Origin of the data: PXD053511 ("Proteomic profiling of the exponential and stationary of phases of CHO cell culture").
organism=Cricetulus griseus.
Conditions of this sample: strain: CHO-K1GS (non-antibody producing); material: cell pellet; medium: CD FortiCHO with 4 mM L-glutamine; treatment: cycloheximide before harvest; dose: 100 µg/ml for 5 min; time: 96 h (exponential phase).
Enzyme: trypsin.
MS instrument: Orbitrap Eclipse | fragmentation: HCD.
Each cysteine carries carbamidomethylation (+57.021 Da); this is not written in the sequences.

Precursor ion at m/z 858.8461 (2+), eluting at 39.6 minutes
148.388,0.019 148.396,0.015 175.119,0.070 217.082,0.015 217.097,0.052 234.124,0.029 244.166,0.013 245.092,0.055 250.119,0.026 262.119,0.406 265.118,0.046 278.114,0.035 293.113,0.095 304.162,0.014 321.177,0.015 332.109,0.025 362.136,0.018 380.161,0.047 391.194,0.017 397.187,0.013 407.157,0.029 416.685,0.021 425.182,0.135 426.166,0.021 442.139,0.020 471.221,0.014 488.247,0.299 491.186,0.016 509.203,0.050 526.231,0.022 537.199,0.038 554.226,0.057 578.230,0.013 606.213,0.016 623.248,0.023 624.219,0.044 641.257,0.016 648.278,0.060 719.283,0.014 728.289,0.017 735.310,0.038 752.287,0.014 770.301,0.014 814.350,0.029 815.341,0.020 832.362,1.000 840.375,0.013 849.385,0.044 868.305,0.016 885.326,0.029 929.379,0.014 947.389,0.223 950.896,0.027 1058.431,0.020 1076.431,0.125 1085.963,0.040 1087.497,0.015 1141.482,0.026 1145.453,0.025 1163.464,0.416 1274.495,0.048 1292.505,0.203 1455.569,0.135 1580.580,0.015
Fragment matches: y1 = 175.119, internal ES = 217.082, a2 = 234.124, b2-NH3 = 245.092, internal NY-CO = 250.119, b2 = 262.119, internal YE-CO = 265.118, internal NY = 278.114, internal YE = 293.113, y2 = 304.162, internal SED = 332.109, y3 = 391.194, a3 = 397.187, internal NYE = 407.157, y7(2+) = 416.685, b3 = 425.182, y4-NH3 = 471.221, y4 = 488.247, a4 = 526.231, b4-NH3 = 537.199, b4 = 554.226, b5-H2O = 623.248, b5 = 641.257, y5 = 648.278, y12-H2O(2+) = 719.283, y12(2+) = 728.289, y6 = 735.310, b6-H2O = 752.287, b6 = 770.301, y7-H2O = 814.350, y7-NH3 = 815.341, y7 = 832.362, b7-NH3 = 868.305, b7 = 885.326, y8-H2O = 929.379, y8 = 947.389, y9-H2O = 1058.431, y9 = 1076.431, y10-H2O = 1145.453, y10 = 1163.464, y11-H2O = 1274.495, y11 = 1292.505, y12 = 1455.569
Peptide matches:
#1 FNYESEDPSCPSER 0.99
PTMs: only the fixed ones
Calculated mass: 1715.6733 Da
Mass error: +2.5 ppm
Share of listed intensity explained: 88%
Cleavages seen: 12 of 13
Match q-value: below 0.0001
Observed mass: 1715.678 Da
Residues the ladder does not order: F1-N2